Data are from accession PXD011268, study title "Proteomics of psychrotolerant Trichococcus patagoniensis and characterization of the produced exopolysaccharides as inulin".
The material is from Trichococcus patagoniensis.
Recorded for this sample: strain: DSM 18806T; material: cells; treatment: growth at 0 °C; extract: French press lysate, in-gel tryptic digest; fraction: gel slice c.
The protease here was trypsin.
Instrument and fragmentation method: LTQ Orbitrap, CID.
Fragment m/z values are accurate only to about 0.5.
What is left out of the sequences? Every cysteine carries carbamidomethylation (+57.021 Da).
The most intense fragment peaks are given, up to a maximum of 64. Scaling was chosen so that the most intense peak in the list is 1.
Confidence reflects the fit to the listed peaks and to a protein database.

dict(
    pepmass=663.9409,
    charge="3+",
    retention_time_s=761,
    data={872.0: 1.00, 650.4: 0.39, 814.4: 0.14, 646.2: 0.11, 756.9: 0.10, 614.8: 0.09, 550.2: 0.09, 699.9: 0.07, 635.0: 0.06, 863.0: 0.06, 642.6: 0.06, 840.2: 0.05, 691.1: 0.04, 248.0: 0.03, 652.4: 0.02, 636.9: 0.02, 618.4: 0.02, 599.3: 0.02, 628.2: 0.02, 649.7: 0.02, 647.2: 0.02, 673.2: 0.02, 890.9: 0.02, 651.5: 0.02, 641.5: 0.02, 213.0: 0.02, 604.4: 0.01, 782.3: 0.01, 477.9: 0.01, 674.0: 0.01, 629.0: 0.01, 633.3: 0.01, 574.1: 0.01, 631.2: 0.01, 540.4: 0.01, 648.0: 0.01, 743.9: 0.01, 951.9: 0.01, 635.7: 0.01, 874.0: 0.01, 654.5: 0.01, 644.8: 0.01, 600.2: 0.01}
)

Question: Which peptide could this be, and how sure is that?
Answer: SCDDNVAEM[+15.9949]RESYNQR [99%]

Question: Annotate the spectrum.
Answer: 248.0 b2, 550.2 y8^2+, 614.8 y9^2+, 635.0 y15^3+, 650.4 y10^2+, 691.1 b6, 699.9 y11^2+, 756.9 y12^2+, 814.4 y13^2+, 863.0 y14-H2O^2+, 872.0 y14^2+